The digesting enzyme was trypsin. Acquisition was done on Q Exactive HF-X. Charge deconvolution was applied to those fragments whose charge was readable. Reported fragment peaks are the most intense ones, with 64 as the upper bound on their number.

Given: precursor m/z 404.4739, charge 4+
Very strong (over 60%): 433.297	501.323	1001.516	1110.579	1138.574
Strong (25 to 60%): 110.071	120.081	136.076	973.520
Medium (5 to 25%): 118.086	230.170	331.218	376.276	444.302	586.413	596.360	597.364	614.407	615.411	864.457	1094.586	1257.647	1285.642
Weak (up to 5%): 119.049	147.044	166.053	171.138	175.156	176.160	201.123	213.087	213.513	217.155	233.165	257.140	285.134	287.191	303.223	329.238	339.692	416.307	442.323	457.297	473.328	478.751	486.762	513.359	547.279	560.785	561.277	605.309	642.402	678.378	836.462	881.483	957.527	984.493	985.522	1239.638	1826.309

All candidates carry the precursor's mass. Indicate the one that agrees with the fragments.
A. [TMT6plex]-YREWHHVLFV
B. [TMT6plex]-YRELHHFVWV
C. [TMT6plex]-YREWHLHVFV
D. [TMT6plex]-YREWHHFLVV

It's D: [TMT6plex]-YREWHHFLVV. b and y ion matches: 6 for A, 3 for B, 5 for C and 8 for D.

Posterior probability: 99%
Peaks accounted for: [(110.071, "immonium H"), (118.086, "y1"), (120.081, "immonium F"), (136.076, "immonium Y"), (217.155, "y2"), (230.170, "whole tag"), (257.140, "HF-CO internal"), (285.134, "HF internal"), (339.692, "b3++"), (560.785, "b6-H2O++"), (561.277, "b6-NH3++"), (678.378, "b3"), (836.462, "a4"), (864.457, "b4"), (973.520, "a5"), (984.493, "b5-NH3"), (1001.516, "b5"), (1110.579, "a6"), (1138.574, "b6"), (1257.647, "a7"), (1285.642, "b7")]